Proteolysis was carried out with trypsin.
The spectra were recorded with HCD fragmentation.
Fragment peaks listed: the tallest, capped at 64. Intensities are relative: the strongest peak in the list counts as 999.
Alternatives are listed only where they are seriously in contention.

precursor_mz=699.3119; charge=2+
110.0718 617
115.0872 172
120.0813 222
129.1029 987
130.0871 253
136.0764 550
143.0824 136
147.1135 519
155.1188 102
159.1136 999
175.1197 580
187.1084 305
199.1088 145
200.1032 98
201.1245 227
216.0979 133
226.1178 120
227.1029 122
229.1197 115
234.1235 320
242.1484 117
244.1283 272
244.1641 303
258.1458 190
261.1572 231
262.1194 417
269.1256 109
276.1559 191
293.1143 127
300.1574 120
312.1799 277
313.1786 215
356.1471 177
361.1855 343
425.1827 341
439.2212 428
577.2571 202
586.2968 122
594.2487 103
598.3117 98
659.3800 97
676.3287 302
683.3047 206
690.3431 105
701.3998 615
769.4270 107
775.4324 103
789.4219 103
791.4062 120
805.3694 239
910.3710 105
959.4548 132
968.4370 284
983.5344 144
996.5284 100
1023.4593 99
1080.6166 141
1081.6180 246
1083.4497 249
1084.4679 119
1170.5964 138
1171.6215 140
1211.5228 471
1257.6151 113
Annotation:
175.1197,y1 +R
361.1855,y3 +GE
577.2571,y5 +TD
676.3287,y6 +V
805.3694,y7 +E
968.4370,y8 +Y
1083.4497,y9 +D
1211.5228,y11 +GA
187.1084,b2 +SV
244.1283,b3 +G
226.1178,b3-H2O
159.1136,a2
136.0764,Y immonium
Possible peptides:
* SVGADYEVTDGER (prob. 99%)
PTMs: none
Monoisotopic mass: 1396.6107 Da
Intensity explained: 32%
Backbone bonds with an ion: 9 of 12
Observed mass: 1396.609 Da
Residues the ladder does not order: S1-V2, T9-D10, G11-E12